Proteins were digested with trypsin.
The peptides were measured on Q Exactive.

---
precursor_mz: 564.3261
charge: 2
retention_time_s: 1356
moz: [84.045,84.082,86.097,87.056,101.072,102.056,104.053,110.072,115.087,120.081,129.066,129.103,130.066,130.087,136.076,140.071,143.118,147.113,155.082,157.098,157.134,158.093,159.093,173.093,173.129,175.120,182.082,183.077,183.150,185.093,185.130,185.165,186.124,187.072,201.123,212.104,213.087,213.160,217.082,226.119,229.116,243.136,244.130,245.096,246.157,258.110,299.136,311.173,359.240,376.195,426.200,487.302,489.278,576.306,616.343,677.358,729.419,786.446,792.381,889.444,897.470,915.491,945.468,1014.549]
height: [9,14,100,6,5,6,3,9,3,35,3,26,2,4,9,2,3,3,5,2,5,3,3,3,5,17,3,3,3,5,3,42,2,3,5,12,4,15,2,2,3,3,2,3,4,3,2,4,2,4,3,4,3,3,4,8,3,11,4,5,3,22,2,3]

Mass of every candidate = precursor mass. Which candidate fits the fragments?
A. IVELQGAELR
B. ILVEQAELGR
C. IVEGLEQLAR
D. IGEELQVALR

Option: C; peptide: IVEGLEQLAR.

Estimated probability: 99%
Explained peaks:
y1+ +R: 175.120
y2+ +A: 246.157
y3+ +L: 359.240
y4+ +Q: 487.302
y5+ +E: 616.343
y6+ +L: 729.419
y7+ +G: 786.446
y8+ +E: 915.491
y9+ +V: 1014.549
b2+ +IV: 213.160
y1-NH3+: 158.093
y8-H2O+: 897.470
a2+: 185.165
int(LA-CO): 157.134
int(LA): 185.130
int(EG): 187.072
int(LE): 243.136
E-H2O immonium: 84.045
L/I immonium: 86.097
Q immonium: 101.072
E immonium: 102.056
Probable second peptide in the scan: EAGVSPNFPDTSLSNR/3 at m/z 564.27, with b3+ 258.110, y3+ 376.195, y4+ 489.278, y6+ 677.358, y7+ 792.381, y8+ 889.444